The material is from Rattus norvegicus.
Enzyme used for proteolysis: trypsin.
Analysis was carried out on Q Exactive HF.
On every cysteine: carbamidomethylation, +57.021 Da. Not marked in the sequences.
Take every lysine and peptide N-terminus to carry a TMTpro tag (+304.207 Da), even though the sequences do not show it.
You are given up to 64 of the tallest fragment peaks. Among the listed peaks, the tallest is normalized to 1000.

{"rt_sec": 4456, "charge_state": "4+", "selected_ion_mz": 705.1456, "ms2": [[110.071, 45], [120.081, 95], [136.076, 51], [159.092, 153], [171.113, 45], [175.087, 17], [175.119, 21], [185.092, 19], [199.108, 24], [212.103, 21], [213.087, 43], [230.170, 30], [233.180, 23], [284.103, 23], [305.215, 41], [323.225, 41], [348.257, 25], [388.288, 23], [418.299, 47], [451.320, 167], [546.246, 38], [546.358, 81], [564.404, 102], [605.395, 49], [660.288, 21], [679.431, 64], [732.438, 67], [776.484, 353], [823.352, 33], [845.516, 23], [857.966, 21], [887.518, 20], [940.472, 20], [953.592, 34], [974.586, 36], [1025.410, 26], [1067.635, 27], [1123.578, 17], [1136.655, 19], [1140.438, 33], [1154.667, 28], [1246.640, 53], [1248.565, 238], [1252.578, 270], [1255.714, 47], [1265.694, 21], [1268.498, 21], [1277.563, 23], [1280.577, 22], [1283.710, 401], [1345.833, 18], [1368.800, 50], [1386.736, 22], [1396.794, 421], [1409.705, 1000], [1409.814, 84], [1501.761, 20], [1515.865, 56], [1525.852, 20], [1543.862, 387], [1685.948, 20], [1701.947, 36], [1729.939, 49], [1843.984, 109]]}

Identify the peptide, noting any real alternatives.
KTDNSEIFWNPTPDIK 0.99

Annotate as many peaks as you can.
m/z 1396.794: b7
m/z 1283.710: b6
m/z 1543.862: b8
m/z 776.484: y4
m/z 451.320: y1
m/z 159.092: imm W
m/z 1843.984: b10
m/z 564.404: y2
m/z 120.081: imm F
m/z 679.431: y3
m/z 1515.865: a8
m/z 1368.800: a7
m/z 1729.939: b9
m/z 1255.714: a6
m/z 171.113: PT-CO internal
m/z 213.087: PD internal
m/z 305.215: intact tag
m/z 974.586: y6
m/z 1701.947: a9
m/z 953.592: b3
m/z 1154.667: b5
m/z 1067.635: b4
m/z 199.108: PT internal
m/z 1265.694: b6-H2O
m/z 212.103: NP internal
m/z 1525.852: b8-H2O
m/z 1136.655: b5-H2O
m/z 185.092: PD-CO internal

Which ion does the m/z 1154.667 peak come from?
The signal at m/z 1154.667 is annotated b5: the first 5 residues (KTDNS), charge 1+.